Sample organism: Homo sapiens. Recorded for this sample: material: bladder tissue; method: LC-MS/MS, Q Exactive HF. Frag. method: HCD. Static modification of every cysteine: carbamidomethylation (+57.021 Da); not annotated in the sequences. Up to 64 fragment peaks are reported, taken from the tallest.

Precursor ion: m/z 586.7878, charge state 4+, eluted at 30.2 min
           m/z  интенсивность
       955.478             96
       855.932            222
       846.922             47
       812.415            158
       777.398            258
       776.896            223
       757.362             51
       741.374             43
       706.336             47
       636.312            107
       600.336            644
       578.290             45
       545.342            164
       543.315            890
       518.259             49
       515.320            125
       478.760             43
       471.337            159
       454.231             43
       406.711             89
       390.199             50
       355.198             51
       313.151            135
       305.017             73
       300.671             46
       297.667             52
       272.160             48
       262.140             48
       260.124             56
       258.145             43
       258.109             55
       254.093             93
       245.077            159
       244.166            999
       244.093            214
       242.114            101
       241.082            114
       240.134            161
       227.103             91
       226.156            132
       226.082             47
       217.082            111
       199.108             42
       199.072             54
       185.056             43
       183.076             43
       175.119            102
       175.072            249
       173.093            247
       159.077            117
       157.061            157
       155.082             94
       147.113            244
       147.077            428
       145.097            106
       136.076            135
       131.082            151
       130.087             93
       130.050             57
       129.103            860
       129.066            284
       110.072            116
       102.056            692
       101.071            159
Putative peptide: SSSATAQGTPEKKEEPDPLQDK with an M+1 precursor
Assignment confidence: fairly high
PTMs: none
Formula: C97H159N27O40
Theoretical neutral mass: 2342.1238 Da
Peak annotations:
mz,ion
147.113,y1+
262.140,y2+
390.199,y3+
600.336,y5+
300.671,y5++
812.415,y7+
406.711,y7++
776.896,y13++
855.932,y15++
955.478,y17++
175.072,b2+
129.103,y1-H2O+
130.087,y1-NH3+
846.922,y15-H2O++
157.061,b2-H2O+
244.093,b3-H2O+
757.362,b15-H2O++
147.077,a2+
242.114,internal SAT-H2O
260.124,internal SAT
355.198,internal PEK
454.231,internal DPLQ
741.374,internal PEKKEE
101.071,immonium Q
102.056,immonium E
777.398,y13++ isotope